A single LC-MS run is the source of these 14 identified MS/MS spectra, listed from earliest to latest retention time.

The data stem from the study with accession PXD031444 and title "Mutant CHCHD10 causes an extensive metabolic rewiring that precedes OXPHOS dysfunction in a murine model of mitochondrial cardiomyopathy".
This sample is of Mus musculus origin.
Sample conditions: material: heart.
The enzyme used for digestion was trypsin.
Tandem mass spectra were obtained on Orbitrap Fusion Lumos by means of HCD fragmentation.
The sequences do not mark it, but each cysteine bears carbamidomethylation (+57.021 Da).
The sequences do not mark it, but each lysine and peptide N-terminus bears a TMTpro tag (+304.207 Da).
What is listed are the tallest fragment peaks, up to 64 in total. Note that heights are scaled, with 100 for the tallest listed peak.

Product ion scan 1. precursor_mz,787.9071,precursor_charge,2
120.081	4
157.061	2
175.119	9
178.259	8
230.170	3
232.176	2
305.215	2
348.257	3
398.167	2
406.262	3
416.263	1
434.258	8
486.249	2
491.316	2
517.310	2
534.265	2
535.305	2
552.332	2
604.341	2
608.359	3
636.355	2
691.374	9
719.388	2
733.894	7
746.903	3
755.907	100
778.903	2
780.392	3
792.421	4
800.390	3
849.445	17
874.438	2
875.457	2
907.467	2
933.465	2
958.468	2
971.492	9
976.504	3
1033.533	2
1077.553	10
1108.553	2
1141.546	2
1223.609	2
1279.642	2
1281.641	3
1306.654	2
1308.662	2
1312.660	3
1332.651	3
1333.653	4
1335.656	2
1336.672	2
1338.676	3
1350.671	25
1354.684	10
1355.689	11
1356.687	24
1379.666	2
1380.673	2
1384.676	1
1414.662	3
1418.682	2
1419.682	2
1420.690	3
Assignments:
175.119 → y1
305.215 → tag ion
406.262 → a1
416.263 → y3
434.258 → b1
517.310 → y4
535.305 → b2
604.341 → y5
608.359 → a3
636.355 → b3
691.374 → y6
719.388 → b4-CH4SO
755.907 → prec-CH4SO^2
778.903 → prec-H2O^2
792.421 → y7
875.457 → y8-CH4SO
907.467 → b6-CH4SO
976.504 → y9-CH4SO
1077.553 → y10-CH4SO
1141.546 → y10
1223.609 → b9-CH4SO
Leading candidate: ETTM(ox)TSSTQIR (prob. 0.90)
Modifications: oxidation on M4
Chemical formula: C57[13C]7H112N16[15N]2O25S
Theoretical neutral mass: 1573.7942 Da

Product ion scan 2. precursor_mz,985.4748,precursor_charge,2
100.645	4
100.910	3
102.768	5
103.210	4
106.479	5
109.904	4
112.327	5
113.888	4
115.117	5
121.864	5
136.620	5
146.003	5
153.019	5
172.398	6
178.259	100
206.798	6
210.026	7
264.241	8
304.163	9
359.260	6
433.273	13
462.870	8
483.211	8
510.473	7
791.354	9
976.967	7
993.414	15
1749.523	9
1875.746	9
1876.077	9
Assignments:
304.163 → y2
433.273 → b1
791.354 → y6
976.967 → prec-NH3^2
993.414 → y8
Leading candidate: QTSQLDSDQETEER (prob. 0.90)
Modifications: only the fixed ones
Chemical formula: C72[13C]7H129N21[15N]2O35
Theoretical neutral mass: 1968.9197 Da

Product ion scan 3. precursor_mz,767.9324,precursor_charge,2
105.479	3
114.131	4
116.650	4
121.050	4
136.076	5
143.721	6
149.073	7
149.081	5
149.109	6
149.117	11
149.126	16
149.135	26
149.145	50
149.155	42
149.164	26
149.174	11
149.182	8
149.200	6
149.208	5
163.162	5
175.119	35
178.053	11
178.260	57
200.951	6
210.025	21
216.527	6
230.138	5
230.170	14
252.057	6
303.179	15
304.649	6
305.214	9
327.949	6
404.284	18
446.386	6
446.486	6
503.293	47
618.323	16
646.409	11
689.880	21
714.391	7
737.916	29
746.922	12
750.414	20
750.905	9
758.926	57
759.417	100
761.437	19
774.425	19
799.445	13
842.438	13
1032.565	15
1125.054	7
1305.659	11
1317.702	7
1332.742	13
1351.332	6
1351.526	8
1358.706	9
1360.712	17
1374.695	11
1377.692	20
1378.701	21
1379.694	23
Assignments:
175.119 → y1
305.214 → tag ion
404.284 → b1
503.293 → y4
618.323 → y5
646.409 → b3
758.926 → prec-H2O^2
759.417 → prec-NH3^2
761.437 → b4
774.425 → y6
1032.565 → b6
Leading candidate: VIEDRDSQLR (prob. 0.99)
Modifications: only the fixed ones
Chemical formula: C58[13C]7H112N18[15N]2O22
Theoretical neutral mass: 1533.8436 Da

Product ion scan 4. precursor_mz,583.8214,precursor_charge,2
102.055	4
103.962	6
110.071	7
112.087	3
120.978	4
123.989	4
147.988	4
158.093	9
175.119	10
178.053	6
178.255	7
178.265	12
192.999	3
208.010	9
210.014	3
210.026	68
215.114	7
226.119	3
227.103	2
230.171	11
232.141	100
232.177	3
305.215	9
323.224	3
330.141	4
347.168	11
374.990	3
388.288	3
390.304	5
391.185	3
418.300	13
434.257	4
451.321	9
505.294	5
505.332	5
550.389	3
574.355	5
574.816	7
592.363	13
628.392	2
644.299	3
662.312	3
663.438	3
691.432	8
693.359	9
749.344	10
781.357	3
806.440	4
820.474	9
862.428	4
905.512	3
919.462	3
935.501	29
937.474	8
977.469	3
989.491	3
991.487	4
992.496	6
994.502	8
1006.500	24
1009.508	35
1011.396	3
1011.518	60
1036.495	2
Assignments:
102.055 → E immonium
112.087 → R-NH3 immonium
158.093 → y1-NH3
175.119 → y1
215.114 → y2-NH3
232.141 → y2
305.215 → tag ion
330.141 → y3-NH3
347.168 → y3
390.304 → a1
418.300 → b1
505.332 → b2
574.355 → b3-H2O
574.816 → prec-H2O^2
592.363 → b3
644.299 → y6-H2O
662.312 → y6
663.438 → a4
691.432 → b4
749.344 → y7
820.474 → b5
935.501 → b6
Leading candidate: LSSVEDGR (prob. 0.99)
Modifications: only the fixed ones
Chemical formula: C42[13C]7H84N12[15N]2O18
Theoretical neutral mass: 1165.6264 Da

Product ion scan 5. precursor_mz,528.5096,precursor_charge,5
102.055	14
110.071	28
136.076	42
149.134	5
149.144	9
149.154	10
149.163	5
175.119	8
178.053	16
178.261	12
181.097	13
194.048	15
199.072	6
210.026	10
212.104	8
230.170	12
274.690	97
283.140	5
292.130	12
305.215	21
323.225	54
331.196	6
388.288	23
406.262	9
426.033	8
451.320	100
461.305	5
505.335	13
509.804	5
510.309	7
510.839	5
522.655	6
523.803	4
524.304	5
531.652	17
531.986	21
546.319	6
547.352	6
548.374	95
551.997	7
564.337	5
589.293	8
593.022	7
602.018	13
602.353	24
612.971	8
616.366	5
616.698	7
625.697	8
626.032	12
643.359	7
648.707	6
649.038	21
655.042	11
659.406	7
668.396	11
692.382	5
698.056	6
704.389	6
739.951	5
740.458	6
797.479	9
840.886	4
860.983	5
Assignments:
102.055 → E immonium
110.071 → H immonium
136.076 → Y immonium
212.104 → int NP
274.690 → y2^2
283.140 → int PNA
305.215 → tag ion
451.320 → y1
523.803 → b6^2
524.304 → b6^2 13C
531.652 → b8^3
531.986 → b8^3 13C
547.352 → int KN
548.374 → y2
602.018 → b10^3
602.353 → b10^3 13C
625.697 → b11^3
626.032 → b11^3 13C
659.406 → y3-H2O
739.951 → b7^2
740.458 → b7^2 13C
Leading candidate: YQLSIHKNPNASEPK (prob. 0.99)
Modifications: only the fixed ones
Chemical formula: C100[13C]21H195N25[15N]6O33
Theoretical neutral mass: 2637.5060 Da

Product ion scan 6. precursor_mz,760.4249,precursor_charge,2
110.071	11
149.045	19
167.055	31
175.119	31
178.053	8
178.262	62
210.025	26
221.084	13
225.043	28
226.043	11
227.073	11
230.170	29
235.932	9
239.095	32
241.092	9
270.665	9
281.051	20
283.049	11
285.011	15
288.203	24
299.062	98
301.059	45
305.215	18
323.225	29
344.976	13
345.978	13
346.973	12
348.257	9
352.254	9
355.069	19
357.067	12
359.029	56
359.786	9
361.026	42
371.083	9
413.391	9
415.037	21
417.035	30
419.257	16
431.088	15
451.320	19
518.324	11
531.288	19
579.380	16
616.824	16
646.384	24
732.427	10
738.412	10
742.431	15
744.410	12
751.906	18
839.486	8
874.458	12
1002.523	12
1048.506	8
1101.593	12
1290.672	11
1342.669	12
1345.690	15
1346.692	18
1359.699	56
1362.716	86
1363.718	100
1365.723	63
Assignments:
175.119 → y1
288.203 → y2
305.215 → tag ion
419.257 → b1
518.324 → b2
531.288 → y4
646.384 → b3
751.906 → prec-NH3^2
874.458 → y7
1002.523 → y8
1101.593 → y9
Leading candidate: NVQLTENEIR (prob. 0.90)
Modifications: only the fixed ones
Chemical formula: C58[13C]7H111N17[15N]2O22
Theoretical neutral mass: 1518.8327 Da

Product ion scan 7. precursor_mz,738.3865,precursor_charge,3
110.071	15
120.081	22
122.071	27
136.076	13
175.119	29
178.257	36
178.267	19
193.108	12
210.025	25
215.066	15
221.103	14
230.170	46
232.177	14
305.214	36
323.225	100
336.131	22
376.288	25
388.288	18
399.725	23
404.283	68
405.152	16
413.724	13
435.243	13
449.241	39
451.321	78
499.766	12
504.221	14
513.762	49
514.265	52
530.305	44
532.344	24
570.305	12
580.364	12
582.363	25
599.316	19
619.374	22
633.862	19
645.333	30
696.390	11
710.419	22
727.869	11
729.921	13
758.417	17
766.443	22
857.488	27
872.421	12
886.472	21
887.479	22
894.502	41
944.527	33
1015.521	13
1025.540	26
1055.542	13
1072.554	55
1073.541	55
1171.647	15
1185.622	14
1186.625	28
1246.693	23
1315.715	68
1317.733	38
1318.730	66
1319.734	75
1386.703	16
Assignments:
110.071 → H immonium
175.119 → y1
305.214 → tag ion
530.305 → y4
645.333 → y5
758.417 → y6
886.472 → y7
887.479 → y7 13C
1015.521 → y8
1185.622 → y10
Leading candidate: HADTVAELGEQIDNLQR (prob. 0.90)
Modifications: only the fixed ones
Chemical formula: C87[13C]7H154N26[15N]2O33
Theoretical neutral mass: 2212.1409 Da
Apparently also in the isolation window: VQSFQMK/2 at m/z 738.43, with y1 451.321, b2 532.344, y2 582.363, b3 619.374, y3 710.419, b4 766.443, y4 857.488, b5 894.502, y5 944.527, b6 1025.540

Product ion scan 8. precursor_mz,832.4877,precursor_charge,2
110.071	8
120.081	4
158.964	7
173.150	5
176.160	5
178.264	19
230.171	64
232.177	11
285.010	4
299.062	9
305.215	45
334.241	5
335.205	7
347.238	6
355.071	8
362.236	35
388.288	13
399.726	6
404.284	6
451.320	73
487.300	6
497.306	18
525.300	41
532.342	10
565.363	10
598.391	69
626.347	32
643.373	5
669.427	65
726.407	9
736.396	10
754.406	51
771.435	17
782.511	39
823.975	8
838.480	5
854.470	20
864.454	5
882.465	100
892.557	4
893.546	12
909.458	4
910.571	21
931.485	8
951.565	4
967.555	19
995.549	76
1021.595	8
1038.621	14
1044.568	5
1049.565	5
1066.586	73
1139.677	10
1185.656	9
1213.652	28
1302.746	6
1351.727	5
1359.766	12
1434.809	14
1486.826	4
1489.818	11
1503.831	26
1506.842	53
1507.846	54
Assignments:
120.081 → F immonium
305.215 → tag ion
334.241 → a1
362.236 → b1
451.320 → y1
497.306 → a2
525.300 → b2
598.391 → y2
626.347 → b3
669.427 → y3
726.407 → a4
736.396 → b4-H2O
754.406 → b4
782.511 → y4
823.975 → prec-NH3^2
854.470 → a5
864.454 → b5-H2O
882.465 → b5
893.546 → y5-NH3
910.571 → y5
967.555 → a6
995.549 → b6
1021.595 → y6-NH3
1038.621 → y6
1049.565 → b7-NH3
1066.586 → b7
1139.677 → y7
1185.656 → a8
1213.652 → b8
1302.746 → y8
Leading candidate: GYTQQLAFK (prob. 0.99)
Modifications: only the fixed ones
Chemical formula: C65[13C]14H124N14[15N]4O20
Theoretical neutral mass: 1662.9590 Da

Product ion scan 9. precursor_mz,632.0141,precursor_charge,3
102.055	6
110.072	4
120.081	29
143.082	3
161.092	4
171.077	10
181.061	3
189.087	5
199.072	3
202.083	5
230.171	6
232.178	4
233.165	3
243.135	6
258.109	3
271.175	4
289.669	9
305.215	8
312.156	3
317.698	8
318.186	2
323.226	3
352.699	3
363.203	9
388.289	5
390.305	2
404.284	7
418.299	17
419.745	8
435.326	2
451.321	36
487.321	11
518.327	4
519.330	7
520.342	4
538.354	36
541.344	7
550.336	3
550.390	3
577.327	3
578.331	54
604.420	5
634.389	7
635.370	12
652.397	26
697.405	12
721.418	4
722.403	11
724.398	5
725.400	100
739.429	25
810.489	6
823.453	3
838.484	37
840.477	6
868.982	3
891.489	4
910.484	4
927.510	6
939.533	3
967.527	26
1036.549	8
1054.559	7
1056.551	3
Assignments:
102.055 → E immonium
120.081 → F immonium
161.092 → int ST-CO
171.077 → int ST-H2O
189.087 → int ST
202.083 → int SN
243.135 → int LE
305.215 → tag ion
317.698 → y3-H2O^2
318.186 → y3-NH3^2
390.305 → a1
418.299 → b1
451.321 → y1
520.342 → y2-H2O
538.354 → y2
550.336 → a2
578.331 → b2
634.389 → y3-H2O
635.370 → y3-NH3
652.397 → y3
697.405 → a3
721.418 → y4-H2O
722.403 → y4-NH3
725.400 → b3
739.429 → y4
810.489 → a4
823.453 → y5-NH3
838.484 → b4
840.477 → y5
910.484 → y6-NH3
927.510 → y6
939.533 → a5
967.527 → b5
1036.549 → b6-H2O
1054.559 → b6
1056.551 → y7
Leading candidate: LCFLESTSNSK (prob. 0.99)
Modifications: only the fixed ones
Chemical formula: C70[13C]14H138N16[15N]4O26S
Theoretical neutral mass: 1893.0163 Da

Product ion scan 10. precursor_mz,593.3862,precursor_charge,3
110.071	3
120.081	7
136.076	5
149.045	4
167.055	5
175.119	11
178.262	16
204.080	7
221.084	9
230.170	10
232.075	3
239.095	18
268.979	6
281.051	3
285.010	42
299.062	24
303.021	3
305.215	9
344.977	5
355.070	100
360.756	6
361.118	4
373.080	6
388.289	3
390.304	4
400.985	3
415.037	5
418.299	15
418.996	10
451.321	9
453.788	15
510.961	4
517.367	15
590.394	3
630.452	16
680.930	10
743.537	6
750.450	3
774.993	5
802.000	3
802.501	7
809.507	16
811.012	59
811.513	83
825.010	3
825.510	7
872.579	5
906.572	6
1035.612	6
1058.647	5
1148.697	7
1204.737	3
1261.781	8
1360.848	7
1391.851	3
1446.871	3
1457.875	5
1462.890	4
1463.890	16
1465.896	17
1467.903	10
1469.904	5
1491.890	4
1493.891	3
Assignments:
175.119 → y1
305.215 → tag ion
360.756 → y3^2
390.304 → a1
418.299 → b1
453.788 → y5^2
517.367 → b2
590.394 → y2-NH3
630.452 → b3
680.930 → y9^2
743.537 → b4
872.579 → b5
906.572 → y5
1035.612 → y6
1058.647 → b7
1148.697 → y7
1261.781 → y8
1360.848 → y9
Leading candidate: LVILEGELKR (prob. 0.99)
Modifications: only the fixed ones
Chemical formula: C69[13C]14H146N16[15N]4O21
Theoretical neutral mass: 1777.1323 Da

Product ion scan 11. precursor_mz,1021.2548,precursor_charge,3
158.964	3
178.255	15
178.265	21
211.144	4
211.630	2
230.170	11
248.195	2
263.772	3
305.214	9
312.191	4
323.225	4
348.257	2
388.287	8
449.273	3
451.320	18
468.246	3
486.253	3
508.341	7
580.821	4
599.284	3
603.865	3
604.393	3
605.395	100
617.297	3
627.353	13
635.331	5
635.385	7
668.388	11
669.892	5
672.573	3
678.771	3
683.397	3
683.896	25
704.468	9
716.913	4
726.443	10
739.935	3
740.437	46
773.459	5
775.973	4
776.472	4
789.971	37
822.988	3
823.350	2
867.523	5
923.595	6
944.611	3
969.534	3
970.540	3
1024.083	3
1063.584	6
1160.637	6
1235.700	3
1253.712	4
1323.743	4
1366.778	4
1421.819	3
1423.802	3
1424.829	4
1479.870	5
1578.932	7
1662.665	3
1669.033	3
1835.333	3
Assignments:
211.144 → int PL
305.214 → tag ion
312.191 → int PLT
451.320 → y1
486.253 → int PLTSS
508.341 → y2
605.395 → y3
617.297 → int PLTSSM
627.353 → b6^2
635.331 → b3
683.896 → b7^2
704.468 → y4
740.437 → b8^2
789.971 → b9^2
867.523 → y5
1024.083 → b14-NH3^2
1235.700 → b6-H2O
1253.712 → b6
1366.778 → b7
1479.870 → b8
1578.932 → b9
Leading candidate: SNEGKELLVPLTSSMYVPGK (prob. 0.99)
Modifications: only the fixed ones
Chemical formula: C119[13C]21H232N26[15N]6O40S
Theoretical neutral mass: 3060.7351 Da

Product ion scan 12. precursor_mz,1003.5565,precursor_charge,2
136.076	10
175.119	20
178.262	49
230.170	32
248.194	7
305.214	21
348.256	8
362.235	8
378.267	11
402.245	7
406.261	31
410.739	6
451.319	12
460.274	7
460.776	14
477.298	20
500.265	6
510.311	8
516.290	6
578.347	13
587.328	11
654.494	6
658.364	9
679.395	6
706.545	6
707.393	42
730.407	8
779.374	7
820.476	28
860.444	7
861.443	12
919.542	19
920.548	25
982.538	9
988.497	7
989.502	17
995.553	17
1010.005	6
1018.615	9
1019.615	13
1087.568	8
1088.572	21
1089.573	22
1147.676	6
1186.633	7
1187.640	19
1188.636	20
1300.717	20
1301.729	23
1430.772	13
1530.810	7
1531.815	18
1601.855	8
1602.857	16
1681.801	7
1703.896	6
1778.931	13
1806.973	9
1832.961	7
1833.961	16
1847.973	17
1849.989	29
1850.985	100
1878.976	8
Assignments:
175.119 → y1
305.214 → tag ion
378.267 → a1
402.245 → y4
406.261 → b1
477.298 → b2
516.290 → y5
578.347 → b3
587.328 → y6
658.364 → y7
679.395 → a4
707.393 → b4
820.476 → b5
860.444 → y9
919.542 → b6
988.497 → y10
1018.615 → b7
1087.568 → y11
1186.633 → y12
Leading candidate: TATEIVVQMAAANGIGR (prob. 0.99)
Modifications: only the fixed ones
Chemical formula: C79[13C]7H149N23[15N]2O27S
Theoretical neutral mass: 2005.0951 Da

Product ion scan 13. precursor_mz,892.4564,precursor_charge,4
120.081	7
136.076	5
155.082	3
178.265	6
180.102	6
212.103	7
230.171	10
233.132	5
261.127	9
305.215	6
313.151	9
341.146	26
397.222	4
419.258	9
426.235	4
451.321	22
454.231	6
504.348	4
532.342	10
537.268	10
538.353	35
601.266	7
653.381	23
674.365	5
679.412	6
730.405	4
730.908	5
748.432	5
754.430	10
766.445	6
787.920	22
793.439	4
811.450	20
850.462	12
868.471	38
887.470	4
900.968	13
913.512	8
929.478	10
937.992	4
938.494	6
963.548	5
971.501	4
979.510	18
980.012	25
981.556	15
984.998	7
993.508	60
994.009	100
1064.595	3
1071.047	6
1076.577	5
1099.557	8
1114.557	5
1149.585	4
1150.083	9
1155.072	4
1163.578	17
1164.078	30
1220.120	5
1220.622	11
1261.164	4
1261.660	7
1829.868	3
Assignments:
120.081 → F immonium
136.076 → Y immonium
155.082 → int PG
212.103 → int PGG
233.132 → int LM(ox)-CO
261.127 → int LM(ox)
305.215 → tag ion
341.146 → int PGGE
397.222 → y5-H2O^2
419.258 → b1
451.321 → y1
454.231 → int PGGEL
504.348 → a2
532.342 → b2
538.353 → y2
601.266 → int PGGELM(ox)
653.381 → y3
679.412 → b3
730.405 → b9^2
730.908 → b9^2 13C
748.432 → b4-H2O
754.430 → y4
766.445 → b4
787.920 → b10^2
793.439 → y5-H2O
811.450 → y5
850.462 → y6-H2O
868.471 → y6
900.968 → b12^2
913.512 → b5
929.478 → b13^2
963.548 → y7-H2O
981.556 → y7
984.998 → b14-NH3^2
993.508 → b14^2
994.009 → b14^2 13C
1064.595 → y8-CH4SO
1076.577 → b6
1155.072 → b18-NH3^2
1163.578 → b18^2
1164.078 → b18^2 13C
1220.120 → b19^2
1220.622 → b19^2 13C
Leading candidate: NIFSFYLNRDPEGQPGGELM(ox)LGGTDSK (prob. 0.99)
Modifications: oxidation on M20
Chemical formula: C145[13C]14H246N36[15N]4O50S
Theoretical neutral mass: 3565.8008 Da

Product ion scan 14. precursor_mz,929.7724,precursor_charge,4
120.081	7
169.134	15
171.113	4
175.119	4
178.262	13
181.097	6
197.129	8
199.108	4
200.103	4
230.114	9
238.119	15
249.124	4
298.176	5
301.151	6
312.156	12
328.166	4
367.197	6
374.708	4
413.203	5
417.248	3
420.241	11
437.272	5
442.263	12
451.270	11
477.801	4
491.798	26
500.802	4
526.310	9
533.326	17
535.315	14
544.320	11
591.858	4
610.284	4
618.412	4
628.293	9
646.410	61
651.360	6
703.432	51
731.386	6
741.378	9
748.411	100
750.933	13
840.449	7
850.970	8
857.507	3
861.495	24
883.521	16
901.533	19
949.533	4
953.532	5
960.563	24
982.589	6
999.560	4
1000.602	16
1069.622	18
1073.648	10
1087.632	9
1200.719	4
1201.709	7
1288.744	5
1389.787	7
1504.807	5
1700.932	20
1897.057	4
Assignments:
120.081 → F immonium
169.134 → int PV-CO
171.113 → int LG
175.119 → y1
181.097 → int PT-H2O
197.129 → int PV
199.108 → int PT
200.103 → int QA
230.114 → int TQ
249.124 → int FT
298.176 → int PTV
301.151 → int TQA
312.156 → int PVD
374.708 → y6^2
413.203 → int PVDT
417.248 → y3
420.241 → b1
533.326 → b2
618.412 → a3
628.293 → int PVDTSQ
646.410 → b3
651.360 → y5
703.432 → b4
731.386 → y6-NH3
748.411 → y6
850.970 → y15^2
861.495 → y7
883.521 → b6-H2O
901.533 → b6
960.563 → y8
982.589 → b7-H2O
999.560 → y18^2
1000.602 → b7
1069.622 → b8-H2O
1073.648 → y9
1087.632 → b8
1200.719 → b9
1201.709 → y10
1288.744 → y11
1389.787 → y12
1504.807 → y13
1700.932 → y15
1897.057 → y17
Leading candidate: DLLGPTVSLTQAAFTPVPVDTSQIVLPPHLER (prob. 0.99)
Modifications: only the fixed ones
Chemical formula: C163[13C]7H276N40[15N]2O50
Theoretical neutral mass: 3715.0521 Da